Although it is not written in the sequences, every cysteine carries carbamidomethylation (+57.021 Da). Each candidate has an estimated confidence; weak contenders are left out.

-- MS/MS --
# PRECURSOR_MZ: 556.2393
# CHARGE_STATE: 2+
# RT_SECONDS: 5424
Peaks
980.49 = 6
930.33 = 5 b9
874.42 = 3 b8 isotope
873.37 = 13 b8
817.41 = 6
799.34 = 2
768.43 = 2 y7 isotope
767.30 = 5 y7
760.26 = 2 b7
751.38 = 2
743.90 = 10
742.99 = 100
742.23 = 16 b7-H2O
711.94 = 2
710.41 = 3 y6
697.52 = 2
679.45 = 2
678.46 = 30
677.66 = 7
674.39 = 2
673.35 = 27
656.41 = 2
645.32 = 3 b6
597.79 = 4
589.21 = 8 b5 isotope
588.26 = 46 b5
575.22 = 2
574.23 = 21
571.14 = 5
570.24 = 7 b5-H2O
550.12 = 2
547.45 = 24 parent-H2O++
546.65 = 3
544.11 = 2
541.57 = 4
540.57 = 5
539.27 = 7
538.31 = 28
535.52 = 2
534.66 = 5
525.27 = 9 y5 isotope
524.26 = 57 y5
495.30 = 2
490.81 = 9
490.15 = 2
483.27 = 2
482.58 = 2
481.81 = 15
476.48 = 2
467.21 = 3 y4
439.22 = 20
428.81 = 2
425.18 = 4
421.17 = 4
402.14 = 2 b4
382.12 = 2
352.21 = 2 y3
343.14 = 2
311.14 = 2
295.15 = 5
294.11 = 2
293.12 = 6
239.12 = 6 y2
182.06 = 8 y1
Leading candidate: DTQGWGDIGY
Est. probability: 99%
Modified residues: none
Chemical formula: C49H66N12O18
Mass error: +2.0 ppm
Bond coverage: 7 of 9
From protein: N-acetylmuramoyl-L-alanine amidase (PGLYRP2, Q96PD5)
Residues: 438-447
Specificity: one end was not made by the enzyme
Residues whose order the peaks leave open: D1-Q3

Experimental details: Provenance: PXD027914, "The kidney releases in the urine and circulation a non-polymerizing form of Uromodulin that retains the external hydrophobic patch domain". Organism: Homo sapiens. Proteins were digested with chymotrypsin. Peptides were fragmented with CID. Fragment masses are of low resolution, good to about 0.5 m/z.